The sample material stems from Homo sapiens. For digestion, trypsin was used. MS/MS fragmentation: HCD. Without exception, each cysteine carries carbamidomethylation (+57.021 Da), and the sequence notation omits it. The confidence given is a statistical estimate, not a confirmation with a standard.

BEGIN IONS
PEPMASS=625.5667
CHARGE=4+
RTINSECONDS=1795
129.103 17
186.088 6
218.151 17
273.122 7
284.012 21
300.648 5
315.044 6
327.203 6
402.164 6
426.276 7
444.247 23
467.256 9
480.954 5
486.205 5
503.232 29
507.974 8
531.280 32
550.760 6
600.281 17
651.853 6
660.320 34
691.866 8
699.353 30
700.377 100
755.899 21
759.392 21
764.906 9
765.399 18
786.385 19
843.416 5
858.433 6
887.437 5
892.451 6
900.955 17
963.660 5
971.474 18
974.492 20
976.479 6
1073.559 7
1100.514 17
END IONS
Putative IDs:
- KMNEPVSGQEPTKVSQVESPEAK	99%
Molecular formula: C105H175N29O39S; Calculated mass: 2498.2323 Da; Precursor error: +2.2 ppm; Share of listed intensity explained: 89%; Bond coverage: 16 of 22; Protein match: Homeobox protein Hox-D10 (HOXD10, P28358); Location: 200-222; Organism: Homo sapiens; Precursor neutral mass: 2498.238 Da
Peak assignments: y2 = 218.15; y4 = 444.25; y5 = 531.28; y6 = 660.32; y7 = 759.39; y8 = 887.44; y9 = 974.49; y10 = 1073.56; y12++ = 651.85; y13++ = 700.38; y13+++ = 467.26; y14++ = 764.91; y17++ = 900.96; b4 = 503.23; b5 = 600.28; b5++ = 300.65; b6 = 699.35; b7 = 786.39; b8 = 843.42; b9 = 971.47; b10 = 1100.51; b10++ = 550.76; y1-H2O = 129.10; y13-NH3++ = 691.87; y14-H2O++ = 755.90; y17-NH3++ = 892.45; b4-NH3 = 486.21; b18-NH3++ = 976.48; int. GQ = 186.09; int. SGQ = 273.12; int. PTK = 327.20; int. SGQE = 402.16; int. PTKV = 426.28